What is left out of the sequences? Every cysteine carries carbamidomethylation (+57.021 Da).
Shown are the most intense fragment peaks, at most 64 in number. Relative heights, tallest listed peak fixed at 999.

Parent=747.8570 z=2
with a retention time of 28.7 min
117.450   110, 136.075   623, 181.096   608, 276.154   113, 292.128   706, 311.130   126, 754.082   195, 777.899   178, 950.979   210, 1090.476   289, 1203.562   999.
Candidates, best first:
1. YQINNEQEESIK: toss-up, 60%
Peaks accounted for: 1203.562 is y_10, 292.128 is b_2, 136.075 is immonium Y

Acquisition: Species: Paramecium tetraurelia. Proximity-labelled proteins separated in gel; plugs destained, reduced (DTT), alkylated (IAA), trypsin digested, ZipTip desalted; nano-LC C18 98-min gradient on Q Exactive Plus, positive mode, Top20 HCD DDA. Enzyme: trypsin.